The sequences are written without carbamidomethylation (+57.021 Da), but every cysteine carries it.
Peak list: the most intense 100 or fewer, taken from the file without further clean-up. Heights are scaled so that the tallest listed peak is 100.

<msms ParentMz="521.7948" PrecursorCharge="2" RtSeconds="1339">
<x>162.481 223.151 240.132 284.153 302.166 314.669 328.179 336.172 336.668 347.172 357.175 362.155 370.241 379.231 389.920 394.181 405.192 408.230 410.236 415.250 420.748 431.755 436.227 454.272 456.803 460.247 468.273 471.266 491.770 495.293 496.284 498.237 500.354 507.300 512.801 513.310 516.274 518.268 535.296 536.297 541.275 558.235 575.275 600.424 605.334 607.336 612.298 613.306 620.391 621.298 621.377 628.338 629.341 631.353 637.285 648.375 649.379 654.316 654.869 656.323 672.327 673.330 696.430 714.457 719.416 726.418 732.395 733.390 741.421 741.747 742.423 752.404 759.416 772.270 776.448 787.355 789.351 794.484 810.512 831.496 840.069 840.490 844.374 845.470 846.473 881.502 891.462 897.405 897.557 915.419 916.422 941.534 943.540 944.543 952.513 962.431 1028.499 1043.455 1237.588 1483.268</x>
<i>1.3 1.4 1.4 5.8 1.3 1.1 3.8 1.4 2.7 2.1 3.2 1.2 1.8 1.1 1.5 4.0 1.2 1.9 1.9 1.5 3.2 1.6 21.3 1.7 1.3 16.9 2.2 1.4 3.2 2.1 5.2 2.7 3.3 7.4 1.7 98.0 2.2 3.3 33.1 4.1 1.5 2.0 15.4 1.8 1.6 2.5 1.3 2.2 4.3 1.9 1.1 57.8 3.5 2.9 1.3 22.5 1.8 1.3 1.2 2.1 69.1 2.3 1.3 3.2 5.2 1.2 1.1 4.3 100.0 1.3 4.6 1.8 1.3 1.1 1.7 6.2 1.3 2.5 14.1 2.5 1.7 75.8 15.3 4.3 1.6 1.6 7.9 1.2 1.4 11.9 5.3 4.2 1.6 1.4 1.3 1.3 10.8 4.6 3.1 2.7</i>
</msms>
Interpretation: TTVLDPIQR, probability 0.99
Formula: C45H79N13O15
Calculated mass: 1041.5819 Da
Explained intensity: 47%
Bonds covered: 5 of 8
Protein match: BAR domain-containing protein (PDIGIT_LOCUS6336, A0A9W4UFD5)
Protein's organism: Periconia digitata
Measured neutral mass: 1041.575 Da
Order not shown by the fragments: P6-R9
Interpreted peaks: 741.421 y6; 513.310 y4; 840.490 y7; 628.338 y5; 284.153 b3-H2O; 496.284 y4-NH3; 742.423 y6 isotope; 941.534 y8; 629.341 y5 isotope; 420.748 y7++; 415.250 b4; 471.266 y8++; 302.166 b3; 314.669 y5++
Likely co-fragmented peptide: HINAVLAGDPDIGDR, charge 3, m/z 521.60; its peaks: 436.227 b4; 460.247 y4; 535.296 b5; 575.275 y5; 648.375 b6; 672.327 y6; 719.416 b7; 787.355 y7; 844.374 y8; 891.462 b9; 1028.499 y10

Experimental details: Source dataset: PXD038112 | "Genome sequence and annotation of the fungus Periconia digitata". Organism of origin: Periconia digitata. Cleavage enzyme: trypsin. Source instrument: timsTOF Pro.